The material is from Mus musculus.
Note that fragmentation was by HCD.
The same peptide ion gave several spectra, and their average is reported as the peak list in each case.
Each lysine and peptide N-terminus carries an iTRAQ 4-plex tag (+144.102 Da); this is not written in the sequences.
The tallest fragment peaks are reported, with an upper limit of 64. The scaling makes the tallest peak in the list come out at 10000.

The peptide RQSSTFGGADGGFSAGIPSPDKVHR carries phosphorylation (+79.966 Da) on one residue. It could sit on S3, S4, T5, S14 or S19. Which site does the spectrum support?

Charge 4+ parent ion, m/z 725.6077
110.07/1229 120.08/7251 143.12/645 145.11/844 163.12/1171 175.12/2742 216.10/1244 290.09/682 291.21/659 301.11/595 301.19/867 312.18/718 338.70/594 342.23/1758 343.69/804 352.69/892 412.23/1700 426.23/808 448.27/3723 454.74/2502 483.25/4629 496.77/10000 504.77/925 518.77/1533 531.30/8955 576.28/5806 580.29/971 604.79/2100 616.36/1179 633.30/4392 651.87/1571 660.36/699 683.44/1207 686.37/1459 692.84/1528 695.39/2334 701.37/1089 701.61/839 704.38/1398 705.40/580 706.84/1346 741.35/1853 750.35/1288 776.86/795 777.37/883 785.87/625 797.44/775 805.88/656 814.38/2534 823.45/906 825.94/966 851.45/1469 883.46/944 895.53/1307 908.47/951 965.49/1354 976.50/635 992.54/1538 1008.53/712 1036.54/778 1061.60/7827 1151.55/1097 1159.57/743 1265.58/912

Answer: S19 (RQSSTFGGADGGFSAGIPS[Phospho]PDKVHR). y8^2 at 580.29, b16^2 at 814.38 and y8 at 1159.57: consistent with S19, not with S14. b10^2 at 576.28, b12^2 at 633.30 and b16^2 at 814.38 can be explained by S19 but not by T5. ion(s): b10^2 at 576.28, b12^2 at 633.30 and b16^2 at 814.38 | fits: S19 | does not fit: S4.

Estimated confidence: 0.99
Labelled peaks:
110.07 → imm H
120.08 → imm F
145.11 → tag ion
175.12 → y1
216.10 → int QS
301.11 → int GGAD
312.18 → y2
342.23 → y4^2
343.69 → b5-H2O^2
352.69 → b5^2
426.23 → b6^2
448.27 → y6^2
454.74 → b7^2
483.25 → b8^2
518.77 → b9^2
531.30 → y8-H3PO4^2
576.28 → b10^2
580.29 → y8^2
604.79 → b11^2
633.30 → b12^2
651.87 → y11-H3PO4^2
686.37 → b5-H2O
695.39 → y12-H3PO4^2
704.38 → b5
706.84 → b13^2
741.35 → b14-H2O^2
776.86 → b15-H2O^2
777.37 → b15-H2O^2 iso1
785.87 → b15^2
797.44 → y14-H3PO4^2
814.38 → b16^2
823.45 → a6
825.94 → y15-H3PO4^2
851.45 → b6
883.46 → y16-H3PO4^2
895.53 → y6
908.47 → b7
965.49 → b8
1008.53 → a9
1036.54 → b9
1061.60 → y8-H3PO4
1151.55 → b10
1159.57 → y8